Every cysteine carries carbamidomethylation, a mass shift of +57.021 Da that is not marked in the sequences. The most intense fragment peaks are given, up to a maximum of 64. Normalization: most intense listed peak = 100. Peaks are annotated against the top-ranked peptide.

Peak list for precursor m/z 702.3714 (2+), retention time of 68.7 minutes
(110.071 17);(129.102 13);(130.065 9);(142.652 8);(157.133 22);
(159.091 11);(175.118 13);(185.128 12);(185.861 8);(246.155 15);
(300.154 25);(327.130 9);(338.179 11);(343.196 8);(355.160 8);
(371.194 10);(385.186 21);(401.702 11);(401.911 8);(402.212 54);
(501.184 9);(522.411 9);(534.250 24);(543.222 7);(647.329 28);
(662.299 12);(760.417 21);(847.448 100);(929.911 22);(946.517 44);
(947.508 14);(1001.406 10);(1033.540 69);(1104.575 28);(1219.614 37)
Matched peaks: 175.118 is y1; 246.155 is y2; 1033.540 is y8; 1104.575 is y9; 1219.614 is y10; 185.128 is b2; 300.154 is b3; 371.194 is b4; 157.133 is a2; 343.196 is a4; 159.091 is immonium W
Sequence: LADAM[Oxidation]VIWIEAR
Estimated probability: 70%

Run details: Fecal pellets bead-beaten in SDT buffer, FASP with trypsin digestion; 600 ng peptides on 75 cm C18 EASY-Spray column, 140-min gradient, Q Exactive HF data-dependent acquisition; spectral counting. Sample conditions: strain: C57BL/6J; material: feces; treatment: 20% casein protein diet. The protease here was trypsin. The spectra come from Q Exactive HF, and fragmentation was by HCD.